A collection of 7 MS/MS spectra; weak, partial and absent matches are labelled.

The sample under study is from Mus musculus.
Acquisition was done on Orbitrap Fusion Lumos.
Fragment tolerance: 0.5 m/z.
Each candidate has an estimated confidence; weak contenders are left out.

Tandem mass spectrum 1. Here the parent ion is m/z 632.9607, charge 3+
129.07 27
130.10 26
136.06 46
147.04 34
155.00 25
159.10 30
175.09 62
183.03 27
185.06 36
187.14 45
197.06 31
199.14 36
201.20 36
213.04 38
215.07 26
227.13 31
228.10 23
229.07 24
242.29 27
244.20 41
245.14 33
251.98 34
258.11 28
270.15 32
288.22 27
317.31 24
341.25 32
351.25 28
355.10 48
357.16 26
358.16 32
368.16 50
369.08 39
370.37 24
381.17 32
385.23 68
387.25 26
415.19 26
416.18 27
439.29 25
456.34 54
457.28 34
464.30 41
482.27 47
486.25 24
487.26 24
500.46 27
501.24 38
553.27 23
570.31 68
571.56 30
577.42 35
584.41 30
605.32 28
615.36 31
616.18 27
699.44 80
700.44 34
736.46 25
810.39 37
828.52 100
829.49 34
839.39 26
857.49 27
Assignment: not identified

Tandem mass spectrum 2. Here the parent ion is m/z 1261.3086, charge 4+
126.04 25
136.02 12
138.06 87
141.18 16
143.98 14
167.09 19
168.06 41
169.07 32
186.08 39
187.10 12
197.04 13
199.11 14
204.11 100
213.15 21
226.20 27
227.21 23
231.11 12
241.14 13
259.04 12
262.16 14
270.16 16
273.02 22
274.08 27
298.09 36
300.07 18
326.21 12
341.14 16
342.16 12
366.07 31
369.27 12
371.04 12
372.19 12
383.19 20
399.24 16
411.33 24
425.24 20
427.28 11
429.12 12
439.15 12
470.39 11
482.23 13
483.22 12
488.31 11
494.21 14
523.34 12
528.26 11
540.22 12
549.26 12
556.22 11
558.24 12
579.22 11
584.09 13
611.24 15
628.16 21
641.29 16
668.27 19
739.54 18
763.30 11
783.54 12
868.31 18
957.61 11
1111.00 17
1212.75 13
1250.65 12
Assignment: no peptide assigned

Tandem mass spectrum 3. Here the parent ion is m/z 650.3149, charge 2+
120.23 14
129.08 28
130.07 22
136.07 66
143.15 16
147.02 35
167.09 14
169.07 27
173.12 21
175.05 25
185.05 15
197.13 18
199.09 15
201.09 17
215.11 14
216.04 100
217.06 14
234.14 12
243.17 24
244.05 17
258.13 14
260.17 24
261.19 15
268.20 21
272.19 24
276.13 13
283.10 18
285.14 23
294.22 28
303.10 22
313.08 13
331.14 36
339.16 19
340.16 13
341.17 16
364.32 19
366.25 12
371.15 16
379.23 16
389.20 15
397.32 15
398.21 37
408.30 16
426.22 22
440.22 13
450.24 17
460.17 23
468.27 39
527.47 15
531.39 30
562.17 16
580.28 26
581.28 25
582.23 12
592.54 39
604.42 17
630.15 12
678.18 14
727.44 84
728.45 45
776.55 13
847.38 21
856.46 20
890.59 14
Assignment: YS(ph)LEPVAAELK
Certainty: very likely, 90%
Other candidates: Y(ph)SLEPVAAELK (long shot, 10%)
Chemical formula: C56H91N12O21P; Mass error: -0.5 ppm; Matched intensity: 30%; Bond coverage: 8 of 10; Protein's organism: Mus musculus
Fragment ions for the first candidate:
120.23 14 "?"
129.08 28 "y(1)-H2O"
130.07 22 "?"
136.07 66 "?"
143.15 16 "?"
147.02 35 "y(1)"
167.09 14 "?"
169.07 27 "?"
173.12 21 "?"
175.05 25 "?"
185.05 15 "?"
197.13 18 "?"
199.09 15 "?"
201.09 17 "?"
215.11 14 "?"
216.04 100 "?"
217.06 14 "?"
234.14 12 "?"
243.17 24 "y(2)-NH3"
244.05 17 "?"
258.13 14 "?"
260.17 24 "y(2)"
261.19 15 "?"
268.20 21 "?"
272.19 24 "?"
276.13 13 "?"
283.10 18 "?"
285.14 23 "?"
294.22 28 "?"
303.10 22 "a(2)"
313.08 13 "b(2)-H2O"
331.14 36 "b(2)"
339.16 19 "?"
340.16 13 "?"
341.17 16 "?"
364.32 19 "y(7)++"
366.25 12 "?"
371.15 16 "?"
379.23 16 "?"
389.20 15 "y(3)"
397.32 15 "?"
398.21 37 "?"
408.30 16 "?"
426.22 22 "b(3)-H2O"
440.22 13 "?"
450.24 17 "?"
460.17 23 "y(4)"
468.27 39 "?"
527.47 15 "?"
531.39 30 "y(5)"
562.17 16 "?"
580.28 26 "?"
581.28 25 "?"
582.23 12 "?"
592.54 39 "?"
604.42 17 "?"
630.15 12 "?"
678.18 14 "?"
727.44 84 "y(7)"
728.45 45 "y(7) 13C"
776.55 13 "?"
847.38 21 "?"
856.46 20 "y(8)"
890.59 14 "?"

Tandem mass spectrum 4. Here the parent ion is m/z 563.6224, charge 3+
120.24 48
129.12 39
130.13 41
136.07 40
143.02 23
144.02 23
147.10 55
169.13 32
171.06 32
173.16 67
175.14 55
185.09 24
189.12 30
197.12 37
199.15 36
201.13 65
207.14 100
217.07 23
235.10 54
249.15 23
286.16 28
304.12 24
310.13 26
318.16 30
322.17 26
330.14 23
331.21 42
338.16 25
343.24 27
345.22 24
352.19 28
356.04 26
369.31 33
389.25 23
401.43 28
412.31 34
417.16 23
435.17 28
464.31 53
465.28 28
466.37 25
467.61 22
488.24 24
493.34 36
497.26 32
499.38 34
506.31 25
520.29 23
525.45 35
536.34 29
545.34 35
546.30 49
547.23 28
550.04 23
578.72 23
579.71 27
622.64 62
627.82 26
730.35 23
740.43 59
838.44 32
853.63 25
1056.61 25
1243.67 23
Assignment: ISFSTSDISKLS(ph)PVK
Certainty: near certain, 98%
Chemical formula: C72H122N17O27P; Mass error: +1.2 ppm; Matched intensity: 28%; Bond coverage: 7 of 14; Protein's organism: Mus musculus
Fragment ions:
120.24 48 "imm(F)"
129.12 39 "y(1)-H2O"
130.13 41 "?"
136.07 40 "?"
143.02 23 "?"
144.02 23 "?"
147.10 55 "y(1)"
169.13 32 "?"
171.06 32 "?"
173.16 67 "a(2)"
175.14 55 "?"
185.09 24 "?"
189.12 30 "?"
197.12 37 "?"
199.15 36 "?"
201.13 65 "b(2)"
207.14 100 "?"
217.07 23 "?"
235.10 54 "?"
249.15 23 "?"
286.16 28 "?"
304.12 24 "?"
310.13 26 "?"
318.16 30 "y(8)+++"
322.17 26 "?"
330.14 23 "b(3)-H2O"
331.21 42 "?"
338.16 25 "?"
343.24 27 "y(3)"
345.22 24 "?"
352.19 28 "?"
356.04 26 "?"
369.31 33 "?"
389.25 23 "?"
401.43 28 "?"
412.31 34 "y(4)-H3PO4"
417.16 23 "b(4)-H2O or b(8)-H2O++"
435.17 28 "b(4)"
464.31 53 "?"
465.28 28 "?"
466.37 25 "?"
467.61 22 "?"
488.24 24 "?"
493.34 36 "?"
497.26 32 "y(13)+++"
499.38 34 "?"
506.31 25 "?"
520.29 23 "?"
525.45 35 "?"
536.34 29 "b(5)"
545.34 35 "?"
546.30 49 "?"
547.23 28 "?"
550.04 23 "?"
578.72 23 "?"
579.71 27 "?"
622.64 62 "?"
627.82 26 "y(11)++"
730.35 23 "?"
740.43 59 "?"
838.44 32 "y(7)"
853.63 25 "y(8)-H3PO4"
1056.61 25 "?"
1243.67 23 "y(12)-H3PO4"

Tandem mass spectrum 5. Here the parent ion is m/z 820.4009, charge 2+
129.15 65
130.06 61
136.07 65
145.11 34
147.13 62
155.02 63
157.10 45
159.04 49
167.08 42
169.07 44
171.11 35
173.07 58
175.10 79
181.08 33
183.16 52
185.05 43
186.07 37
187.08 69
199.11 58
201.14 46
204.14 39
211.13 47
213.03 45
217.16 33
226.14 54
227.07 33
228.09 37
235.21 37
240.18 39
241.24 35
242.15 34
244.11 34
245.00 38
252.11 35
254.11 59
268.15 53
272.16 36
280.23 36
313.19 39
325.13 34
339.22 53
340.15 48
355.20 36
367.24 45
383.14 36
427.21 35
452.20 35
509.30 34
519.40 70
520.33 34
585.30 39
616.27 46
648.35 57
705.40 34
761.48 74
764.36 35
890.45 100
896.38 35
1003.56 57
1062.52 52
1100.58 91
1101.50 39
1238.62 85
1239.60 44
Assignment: ATISS(ph)PLELEGTVSR
Certainty: likely, 75%
Other candidates: ATIS(ph)SPLELEGTVSR (long shot, 20%)
Protein's organism: Mus musculus
Fragment ions for the first candidate:
129.15 65 "?"
130.06 61 "?"
136.07 65 "?"
145.11 34 "a(2)"
147.13 62 "?"
155.02 63 "?"
157.10 45 "y(1)-H2O"
159.04 49 "?"
167.08 42 "?"
169.07 44 "?"
171.11 35 "?"
173.07 58 "b(2)"
175.10 79 "y(1)"
181.08 33 "?"
183.16 52 "?"
185.05 43 "?"
186.07 37 "?"
187.08 69 "?"
199.11 58 "?"
201.14 46 "?"
204.14 39 "?"
211.13 47 "?"
213.03 45 "?"
217.16 33 "?"
226.14 54 "?"
227.07 33 "?"
228.09 37 "?"
235.21 37 "?"
240.18 39 "?"
241.24 35 "?"
242.15 34 "?"
244.11 34 "?"
245.00 38 "?"
252.11 35 "?"
254.11 59 "?"
268.15 53 "b(3)-H2O"
272.16 36 "?"
280.23 36 "?"
313.19 39 "?"
325.13 34 "?"
339.22 53 "?"
340.15 48 "?"
355.20 36 "b(4)-H2O"
367.24 45 "?"
383.14 36 "?"
427.21 35 "?"
452.20 35 "?"
509.30 34 "?"
519.40 70 "y(5)"
520.33 34 "?"
585.30 39 "?"
616.27 46 "?"
648.35 57 "y(6)"
705.40 34 "?"
761.48 74 "y(7)"
764.36 35 "?"
890.45 100 "y(8)"
896.38 35 "?"
1003.56 57 "y(9)"
1062.52 52 "?"
1100.58 91 "y(10)"
1101.50 39 "y(10) 13C"
1238.62 85 "?"
1239.60 44 "?"

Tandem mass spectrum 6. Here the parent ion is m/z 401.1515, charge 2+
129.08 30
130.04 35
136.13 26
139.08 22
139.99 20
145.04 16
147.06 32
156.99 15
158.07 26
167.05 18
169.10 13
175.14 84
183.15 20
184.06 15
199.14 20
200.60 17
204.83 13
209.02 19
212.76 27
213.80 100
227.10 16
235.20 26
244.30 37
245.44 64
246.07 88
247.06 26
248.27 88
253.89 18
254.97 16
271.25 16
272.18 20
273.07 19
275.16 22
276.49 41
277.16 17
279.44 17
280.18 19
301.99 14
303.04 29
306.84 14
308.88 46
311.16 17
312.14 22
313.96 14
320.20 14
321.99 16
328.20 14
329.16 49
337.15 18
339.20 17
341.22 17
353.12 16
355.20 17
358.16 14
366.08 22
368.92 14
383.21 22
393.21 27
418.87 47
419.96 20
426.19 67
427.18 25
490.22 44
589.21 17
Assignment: SGS(ph)PM(ox)AR
Certainty: very likely, 95%
Chemical formula: C27H49N10O14PS; Mass error: -0.4 ppm; Matched intensity: 22%; Bond coverage: 5 of 6; Protein's organism: Mus musculus
Fragment ions:
129.08 30 "?"
130.04 35 "?"
136.13 26 "?"
139.08 22 "?"
139.99 20 "?"
145.04 16 "b(2)"
147.06 32 "?"
156.99 15 "?"
158.07 26 "?"
167.05 18 "?"
169.10 13 "?"
175.14 84 "y(1)"
183.15 20 "?"
184.06 15 "?"
199.14 20 "?"
200.60 17 "?"
204.83 13 "?"
209.02 19 "?"
212.76 27 "?"
213.80 100 "?"
227.10 16 "?"
235.20 26 "?"
244.30 37 "?"
245.44 64 "?"
246.07 88 "y(2)"
247.06 26 "?"
248.27 88 "?"
253.89 18 "?"
254.97 16 "?"
271.25 16 "?"
272.18 20 "?"
273.07 19 "?"
275.16 22 "?"
276.49 41 "?"
277.16 17 "?"
279.44 17 "?"
280.18 19 "?"
301.99 14 "?"
303.04 29 "?"
306.84 14 "?"
308.88 46 "y(6)-H3PO4++"
311.16 17 "b(4)-H3PO4"
312.14 22 "b(3)"
313.96 14 "?"
320.20 14 "?"
321.99 16 "?"
328.20 14 "?"
329.16 49 "y(5)++"
337.15 18 "?"
339.20 17 "?"
341.22 17 "?"
353.12 16 "?"
355.20 17 "?"
358.16 14 "?"
366.08 22 "?"
368.92 14 "?"
383.21 22 "?"
393.21 27 "y(3)"
418.87 47 "?"
419.96 20 "?"
426.19 67 "?"
427.18 25 "?"
490.22 44 "y(4)"
589.21 17 "?"

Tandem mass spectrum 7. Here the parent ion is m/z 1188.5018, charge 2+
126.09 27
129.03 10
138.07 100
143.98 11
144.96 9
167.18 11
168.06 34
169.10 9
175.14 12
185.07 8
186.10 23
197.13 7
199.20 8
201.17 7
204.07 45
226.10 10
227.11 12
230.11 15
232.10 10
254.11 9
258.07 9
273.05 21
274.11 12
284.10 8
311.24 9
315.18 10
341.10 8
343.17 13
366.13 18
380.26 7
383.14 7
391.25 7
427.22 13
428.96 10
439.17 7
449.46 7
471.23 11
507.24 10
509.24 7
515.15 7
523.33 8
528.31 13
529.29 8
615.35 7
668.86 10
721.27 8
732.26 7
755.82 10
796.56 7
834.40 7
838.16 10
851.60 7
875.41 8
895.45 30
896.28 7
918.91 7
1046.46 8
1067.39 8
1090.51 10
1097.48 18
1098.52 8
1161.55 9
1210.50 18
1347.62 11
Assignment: no confident match